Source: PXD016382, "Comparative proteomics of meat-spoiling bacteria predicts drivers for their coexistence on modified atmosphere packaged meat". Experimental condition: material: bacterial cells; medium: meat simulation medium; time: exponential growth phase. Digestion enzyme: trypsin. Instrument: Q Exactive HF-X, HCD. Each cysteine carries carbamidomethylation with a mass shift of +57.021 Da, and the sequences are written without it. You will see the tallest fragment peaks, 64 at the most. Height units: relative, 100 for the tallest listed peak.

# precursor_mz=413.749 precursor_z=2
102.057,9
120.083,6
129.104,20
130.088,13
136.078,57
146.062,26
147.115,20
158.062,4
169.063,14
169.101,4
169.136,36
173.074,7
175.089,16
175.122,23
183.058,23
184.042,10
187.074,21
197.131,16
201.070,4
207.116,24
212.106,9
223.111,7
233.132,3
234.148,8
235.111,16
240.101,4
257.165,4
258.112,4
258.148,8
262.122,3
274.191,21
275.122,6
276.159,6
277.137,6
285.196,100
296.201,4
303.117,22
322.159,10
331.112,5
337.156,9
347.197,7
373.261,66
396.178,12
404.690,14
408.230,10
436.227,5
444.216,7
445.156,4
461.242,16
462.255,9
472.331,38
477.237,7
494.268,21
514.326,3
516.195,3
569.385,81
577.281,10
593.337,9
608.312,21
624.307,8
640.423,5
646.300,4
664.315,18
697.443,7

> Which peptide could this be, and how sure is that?
EGAPVVVR
Probability: 99%

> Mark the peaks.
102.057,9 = a1
120.083,6 = unassigned
129.104,20 = unassigned
130.088,13 = unassigned
136.078,57 = unassigned
146.062,26 = unassigned
147.115,20 = unassigned
158.062,4 = unassigned
169.063,14 = b2-18
169.101,4 = int. AP
169.136,36 = int. PV-28
173.074,7 = unassigned
175.089,16 = unassigned
175.122,23 = y1
183.058,23 = unassigned
184.042,10 = unassigned
187.074,21 = b2
197.131,16 = int. PV
201.070,4 = unassigned
207.116,24 = unassigned
212.106,9 = unassigned
223.111,7 = unassigned
233.132,3 = unassigned
234.148,8 = unassigned
235.111,16 = unassigned
240.101,4 = b3-18
257.165,4 = y2-17
258.112,4 = b3
258.148,8 = unassigned
262.122,3 = unassigned
274.191,21 = y2
275.122,6 = unassigned
276.159,6 = unassigned
277.137,6 = unassigned
285.196,100 = y5^2
296.201,4 = int. PVV
303.117,22 = unassigned
322.159,10 = unassigned
331.112,5 = unassigned
337.156,9 = b4-18
347.197,7 = unassigned
373.261,66 = y3
396.178,12 = unassigned
404.690,14 = unassigned
408.230,10 = unassigned
436.227,5 = b5-18
444.216,7 = unassigned
445.156,4 = unassigned
461.242,16 = unassigned
462.255,9 = unassigned
472.331,38 = y4
477.237,7 = unassigned
494.268,21 = unassigned
514.326,3 = unassigned
516.195,3 = unassigned
569.385,81 = y5
577.281,10 = unassigned
593.337,9 = unassigned
608.312,21 = unassigned
624.307,8 = unassigned
640.423,5 = y6
646.300,4 = unassigned
664.315,18 = unassigned
697.443,7 = y7

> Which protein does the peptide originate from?
Phosphoenolpyruvate-protein phosphotransferase (ptsI, A0A2X0QXN3, Brochothrix thermosphacta), residues 327 to 334; number of other genes with the same peptide: 1.

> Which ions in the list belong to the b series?
b2 and b3.